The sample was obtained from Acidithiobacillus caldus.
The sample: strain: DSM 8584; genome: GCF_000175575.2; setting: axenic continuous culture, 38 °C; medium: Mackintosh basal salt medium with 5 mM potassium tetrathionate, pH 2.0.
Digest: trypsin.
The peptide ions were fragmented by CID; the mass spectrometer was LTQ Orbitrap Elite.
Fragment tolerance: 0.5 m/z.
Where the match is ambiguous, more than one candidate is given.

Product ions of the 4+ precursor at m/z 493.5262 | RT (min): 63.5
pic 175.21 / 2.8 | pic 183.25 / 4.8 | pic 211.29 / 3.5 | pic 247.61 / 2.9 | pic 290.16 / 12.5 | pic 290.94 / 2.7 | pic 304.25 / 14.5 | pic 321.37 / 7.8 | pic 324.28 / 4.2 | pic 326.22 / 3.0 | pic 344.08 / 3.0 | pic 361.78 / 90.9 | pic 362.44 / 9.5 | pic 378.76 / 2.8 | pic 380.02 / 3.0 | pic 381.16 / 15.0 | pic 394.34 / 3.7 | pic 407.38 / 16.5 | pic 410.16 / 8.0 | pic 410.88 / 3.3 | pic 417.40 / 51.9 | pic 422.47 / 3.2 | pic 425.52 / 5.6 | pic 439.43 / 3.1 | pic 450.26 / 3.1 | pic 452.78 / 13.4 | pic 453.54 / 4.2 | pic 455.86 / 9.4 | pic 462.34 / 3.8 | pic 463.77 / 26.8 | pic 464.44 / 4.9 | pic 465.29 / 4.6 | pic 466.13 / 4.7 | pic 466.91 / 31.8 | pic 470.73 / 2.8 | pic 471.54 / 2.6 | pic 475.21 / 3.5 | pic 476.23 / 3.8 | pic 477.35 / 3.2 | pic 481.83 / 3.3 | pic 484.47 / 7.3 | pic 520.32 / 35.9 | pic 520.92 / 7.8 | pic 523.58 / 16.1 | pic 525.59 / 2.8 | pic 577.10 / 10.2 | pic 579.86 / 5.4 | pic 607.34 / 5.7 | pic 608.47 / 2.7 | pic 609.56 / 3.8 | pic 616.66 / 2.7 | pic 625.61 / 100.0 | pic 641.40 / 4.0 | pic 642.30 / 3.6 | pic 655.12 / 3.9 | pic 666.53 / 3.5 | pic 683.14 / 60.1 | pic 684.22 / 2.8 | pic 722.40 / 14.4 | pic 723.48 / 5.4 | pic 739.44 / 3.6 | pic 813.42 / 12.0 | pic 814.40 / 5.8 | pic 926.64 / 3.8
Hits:
#1 SRHIIDPILIGDSEHIR (99%)
Chemical formula: C86H143N27O26; Mass error: +3.0 ppm; Matched intensity: 75%; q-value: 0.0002; Measured neutral mass: 1970.076 Da
What each peak is: 175.21 y1; 641.40 y5; 813.42 y7; 407.38 y7²⁺; 463.77 y8²⁺; 520.32 y9²⁺; 577.10 y10²⁺; 625.61 y11²⁺; 417.40 y11³⁺; 683.14 y12²⁺; 455.86 y12³⁺; 381.16 b3; 607.34 b5; 304.25 b5²⁺; 722.40 b6; 361.78 b6²⁺; 410.16 b7²⁺; 466.91 b8²⁺; 523.58 b9²⁺; 579.86 b10²⁺; 723.48 b6 M+1; 814.40 y7 M+1